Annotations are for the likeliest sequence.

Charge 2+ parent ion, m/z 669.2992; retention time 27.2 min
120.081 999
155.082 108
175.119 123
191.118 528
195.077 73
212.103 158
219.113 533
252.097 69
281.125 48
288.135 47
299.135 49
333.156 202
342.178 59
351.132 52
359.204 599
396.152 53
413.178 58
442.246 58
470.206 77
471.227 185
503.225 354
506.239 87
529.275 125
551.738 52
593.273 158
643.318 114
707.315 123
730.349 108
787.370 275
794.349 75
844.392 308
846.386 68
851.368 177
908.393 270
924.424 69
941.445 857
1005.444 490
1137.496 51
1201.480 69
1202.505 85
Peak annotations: 175.119: y1 +R, 359.204: y3 +PS, 506.239: y4 +M(ox), 593.273: y5 +S, 707.315: y6 +N, 794.349: y7 +S, 851.368: y8 +G, 908.393: y9 +G, 1005.444: y10 +P, 503.225: y10++, 219.113: b2 +FA, 333.156: b3 +N, 342.178: y3-NH3, 529.275: y5-CH4SO, 643.318: y6-CH4SO, 730.349: y7-CH4SO, 787.370: y8-CH4SO, 844.392: y9-CH4SO, 941.445: y10-CH4SO, 471.227: y10-CH4SO++, 551.738: y11-NH3++, 413.178: b4-NH3, 470.206: b5-NH3, 191.118: a2, 155.082: int PG, 212.103: int NP, 299.135: int PGGS, 120.081: Imm-F
Assignment: FANPGGSNSM(ox)PSR
Est. probability: 0.99
Modified residues: oxidation on M10
Formula: C54H84N18O20S
Precursor error: +0.6 ppm
Explained intensity: 91%
Bond coverage: 10 of 12
From protein: Protein Smaug homolog 1 (SAMD4A, Q9UPU9)
Position in protein: 643-655
Organism: Homo sapiens
Neutral mass: 1336.584 Da
Order not fixed by the main ion series: F1-A2, P11-S12

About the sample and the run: Sample source (organism): Homo sapiens. Fragmented by HCD.